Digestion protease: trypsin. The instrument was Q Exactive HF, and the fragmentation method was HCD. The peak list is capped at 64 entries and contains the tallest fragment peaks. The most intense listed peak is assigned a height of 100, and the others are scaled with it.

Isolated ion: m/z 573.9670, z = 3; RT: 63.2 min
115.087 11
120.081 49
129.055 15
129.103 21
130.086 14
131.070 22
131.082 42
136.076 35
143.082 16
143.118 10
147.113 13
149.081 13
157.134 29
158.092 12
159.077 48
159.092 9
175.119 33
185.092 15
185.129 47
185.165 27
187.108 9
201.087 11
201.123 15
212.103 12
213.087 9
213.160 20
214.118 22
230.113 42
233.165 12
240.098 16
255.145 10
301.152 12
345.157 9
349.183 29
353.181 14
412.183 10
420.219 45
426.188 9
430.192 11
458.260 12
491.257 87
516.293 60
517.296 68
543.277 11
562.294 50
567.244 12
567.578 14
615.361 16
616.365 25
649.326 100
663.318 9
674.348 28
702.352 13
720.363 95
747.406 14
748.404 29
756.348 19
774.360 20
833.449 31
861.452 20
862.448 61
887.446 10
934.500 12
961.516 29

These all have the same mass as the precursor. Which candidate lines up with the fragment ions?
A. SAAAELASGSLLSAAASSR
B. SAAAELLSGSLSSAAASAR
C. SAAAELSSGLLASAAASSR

C.

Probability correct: 0.99
Marked peaks: 175.119 is y1 | 349.183 is y3 | 420.219 is y4 | 491.257 is y5 | 562.294 is y6 | 649.326 is y7 | 720.363 is y8 | 833.449 is y9 | 159.077 is b2 | 230.113 is b3 | 301.152 is b4 | 430.192 is b5 | 543.277 is b6 | 774.360 is b9 | 887.446 is b10 | 158.092 is y1-NH3 | 702.352 is y8-H2O | 212.103 is b3-H2O | 412.183 is b5-H2O | 756.348 is b9-H2O | 131.082 is a2 | 115.087 is internal AA-CO | 143.082 is internal AA | 157.134 is internal LA-CO | 185.129 is internal LA | 201.087 is internal AE | 201.123 is internal LS | 214.118 is internal AAA